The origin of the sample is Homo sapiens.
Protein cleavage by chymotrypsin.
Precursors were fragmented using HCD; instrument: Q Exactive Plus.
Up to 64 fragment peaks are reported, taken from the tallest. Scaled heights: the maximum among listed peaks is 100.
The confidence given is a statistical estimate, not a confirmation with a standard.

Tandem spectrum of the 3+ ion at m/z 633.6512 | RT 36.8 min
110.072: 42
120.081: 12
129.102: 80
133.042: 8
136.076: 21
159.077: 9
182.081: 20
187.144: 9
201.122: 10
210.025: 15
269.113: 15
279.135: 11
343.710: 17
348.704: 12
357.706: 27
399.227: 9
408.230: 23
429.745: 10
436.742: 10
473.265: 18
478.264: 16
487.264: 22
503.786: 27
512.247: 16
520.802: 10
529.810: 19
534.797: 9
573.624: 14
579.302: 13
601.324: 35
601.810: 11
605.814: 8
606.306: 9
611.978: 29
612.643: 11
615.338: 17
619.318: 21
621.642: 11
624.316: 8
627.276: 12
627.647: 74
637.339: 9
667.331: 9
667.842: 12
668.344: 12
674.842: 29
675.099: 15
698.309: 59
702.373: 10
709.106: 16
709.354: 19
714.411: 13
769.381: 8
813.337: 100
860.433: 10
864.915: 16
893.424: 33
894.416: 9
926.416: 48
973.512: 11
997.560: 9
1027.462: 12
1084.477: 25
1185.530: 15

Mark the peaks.
182.081 = y1 +Y | 269.113 = y2 +S | 512.247 = y4 +RS | 627.276 = y5 +N[Deamidated] | 698.309 = y6 +A | 813.337 = y7 +D | 926.416 = y8 +L | 1027.462 = y9 +T | 1084.477 = y10 +G | 1185.530 = y11 +T | 864.915 = y15++ | 893.424 = y16++ +G | 615.338 = b5 | 714.411 = b6 +V | 357.706 = b6++ | 408.230 = b7++ +T | 436.742 = b8++ +G | 973.512 = b9 +T | 487.264 = b9++ | 601.324 = b11++ +LD | 348.704 = b6-H2O++ | 399.227 = b7-H2O++ | 478.264 = b9-H2O++ | 534.797 = b10-H2O++ | 627.647 = precursor-H2O+++ | 159.077 = int. TG | 201.122 = int. VT | 133.042 = Imm-C(cam) | 136.076 = Imm-Y

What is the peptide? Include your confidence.
1. IGC[Carbamidomethyl]RKVTGTLDAN[Deamidated]RSSY, 0.99

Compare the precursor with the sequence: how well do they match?
The mass error is +0.1 ppm, as the calculated m/z is 633.6511.